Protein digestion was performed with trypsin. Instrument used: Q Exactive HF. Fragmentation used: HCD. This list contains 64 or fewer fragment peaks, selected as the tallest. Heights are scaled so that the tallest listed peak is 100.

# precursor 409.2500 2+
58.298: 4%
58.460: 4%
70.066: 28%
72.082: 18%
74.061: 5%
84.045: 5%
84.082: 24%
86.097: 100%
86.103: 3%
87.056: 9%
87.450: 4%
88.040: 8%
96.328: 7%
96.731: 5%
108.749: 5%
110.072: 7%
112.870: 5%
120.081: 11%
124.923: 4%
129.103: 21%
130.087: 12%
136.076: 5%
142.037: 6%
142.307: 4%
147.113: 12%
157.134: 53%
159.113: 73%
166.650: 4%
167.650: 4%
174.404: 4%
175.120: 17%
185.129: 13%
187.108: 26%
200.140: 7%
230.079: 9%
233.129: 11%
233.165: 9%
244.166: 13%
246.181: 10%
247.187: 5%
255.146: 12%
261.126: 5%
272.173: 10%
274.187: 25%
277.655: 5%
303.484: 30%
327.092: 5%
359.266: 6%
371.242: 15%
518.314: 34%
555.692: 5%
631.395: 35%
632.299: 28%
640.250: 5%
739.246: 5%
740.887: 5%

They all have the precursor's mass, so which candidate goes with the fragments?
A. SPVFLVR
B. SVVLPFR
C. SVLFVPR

C, sequence SVLFVPR.

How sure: 98%
Peak identities: immonium L/I at 86.097, a2+ at 159.113, y5+ at 631.395, y4+ at 518.314, immonium P at 70.066, b2+ at 187.108, immonium V at 72.082, y1+ at 175.120, y3+ at 371.242, y2-NH3+ at 255.146, immonium F at 120.081, y2+ at 272.173